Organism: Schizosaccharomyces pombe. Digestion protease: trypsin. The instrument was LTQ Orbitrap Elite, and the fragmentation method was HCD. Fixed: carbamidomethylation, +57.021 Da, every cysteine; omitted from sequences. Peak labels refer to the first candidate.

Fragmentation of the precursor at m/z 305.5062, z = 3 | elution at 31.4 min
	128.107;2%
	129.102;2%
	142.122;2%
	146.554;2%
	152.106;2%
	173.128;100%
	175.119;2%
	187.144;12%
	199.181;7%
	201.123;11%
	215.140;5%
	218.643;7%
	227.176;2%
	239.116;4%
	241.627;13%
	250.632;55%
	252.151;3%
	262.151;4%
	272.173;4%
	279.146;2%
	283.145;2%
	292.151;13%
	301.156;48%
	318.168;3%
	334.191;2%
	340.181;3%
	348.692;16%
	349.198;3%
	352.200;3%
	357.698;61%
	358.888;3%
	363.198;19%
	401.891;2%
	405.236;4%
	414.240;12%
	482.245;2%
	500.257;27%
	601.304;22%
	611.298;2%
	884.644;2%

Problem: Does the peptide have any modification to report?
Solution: None to report.

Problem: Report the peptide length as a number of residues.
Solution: A total of 8 residues.

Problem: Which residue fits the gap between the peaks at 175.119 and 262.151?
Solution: The peaks are 87.032 apart, matching serine (S) with residue mass 87.032.

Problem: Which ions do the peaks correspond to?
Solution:
175.12 y1
262.15 y2
363.20 y3
500.26 y4
250.63 y4^2
601.30 y5
301.16 y5^2
357.70 y6^2
414.24 y7^2
201.12 b2
482.25 y4-H2O
241.63 y4-H2O^2
292.15 y5-H2O^2
348.69 y6-H2O^2
405.24 y7-H2O^2
173.13 a2
187.14 internal LT-CO
199.18 internal LL-CO
215.14 internal LT
227.18 internal LL
239.12 internal TH
352.20 internal LTH

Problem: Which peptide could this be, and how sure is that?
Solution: SLLTHTSR
Chance of being right: 0.99

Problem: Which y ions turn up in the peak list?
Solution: y1, y2, y3, y4, y5, y6 and y7.

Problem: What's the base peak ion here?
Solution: The identity of the m/z 173.128 peak is a2: the first 2 residues (SL), charge 1+, minus CO.